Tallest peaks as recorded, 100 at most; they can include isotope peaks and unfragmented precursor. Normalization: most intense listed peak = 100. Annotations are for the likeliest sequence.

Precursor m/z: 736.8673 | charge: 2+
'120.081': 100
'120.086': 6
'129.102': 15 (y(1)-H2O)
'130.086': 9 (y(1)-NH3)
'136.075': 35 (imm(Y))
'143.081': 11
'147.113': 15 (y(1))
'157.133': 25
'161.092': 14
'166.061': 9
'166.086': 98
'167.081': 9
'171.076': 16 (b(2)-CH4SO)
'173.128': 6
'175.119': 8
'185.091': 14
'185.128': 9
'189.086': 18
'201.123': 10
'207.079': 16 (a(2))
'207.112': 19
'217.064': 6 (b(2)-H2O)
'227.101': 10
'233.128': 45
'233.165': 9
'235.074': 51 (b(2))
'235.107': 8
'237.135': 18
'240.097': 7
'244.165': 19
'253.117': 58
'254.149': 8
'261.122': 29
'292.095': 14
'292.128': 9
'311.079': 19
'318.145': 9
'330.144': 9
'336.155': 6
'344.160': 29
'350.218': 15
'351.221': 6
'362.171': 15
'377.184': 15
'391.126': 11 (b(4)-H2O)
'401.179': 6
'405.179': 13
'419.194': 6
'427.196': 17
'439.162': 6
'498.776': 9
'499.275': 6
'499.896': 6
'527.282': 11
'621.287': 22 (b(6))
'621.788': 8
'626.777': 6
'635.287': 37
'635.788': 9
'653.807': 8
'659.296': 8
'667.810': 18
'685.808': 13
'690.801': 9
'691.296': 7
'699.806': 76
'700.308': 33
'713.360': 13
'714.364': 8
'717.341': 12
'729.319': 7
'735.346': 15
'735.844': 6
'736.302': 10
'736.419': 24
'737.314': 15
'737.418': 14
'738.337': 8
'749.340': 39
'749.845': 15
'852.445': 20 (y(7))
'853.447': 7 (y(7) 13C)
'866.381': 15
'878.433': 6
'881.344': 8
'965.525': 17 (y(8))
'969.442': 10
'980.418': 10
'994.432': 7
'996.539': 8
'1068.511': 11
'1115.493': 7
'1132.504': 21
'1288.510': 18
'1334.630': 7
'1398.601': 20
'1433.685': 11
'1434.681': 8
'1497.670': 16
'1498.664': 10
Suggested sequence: M[Oxidation]SSSVISYQDLVK
Est. probability: 0.90
PTMs: oxidation on M1 | Chemical formula: C63H105N15O23S | Monoisotopic mass: 1471.7228 Da | Precursor error: -1.9 ppm | Explained intensity: 15% | Protein match: Protein zwilch homolog (ZWILCH, Q9H900) | Taxon: Homo sapiens | Neutral mass: 1471.720 Da | Order not shown by the fragments: M1-S2, S3-V5, S7-V12

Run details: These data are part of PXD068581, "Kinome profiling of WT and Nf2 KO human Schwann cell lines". The sample was obtained from Homo sapiens. Sample conditions: strain: hTERT ipn02.3 2lambda Schwann cell line; material: cultured Schwann cells; genotype: NF2 knockout; clone: NF2 knockout clone 3; medium: DMEM with 10% fetal bovine serum; extract: multiplexed kinase inhibitor bead (MIB) enrichment. The protease used was trypsin. Instrument: Q Exactive HF, HCD.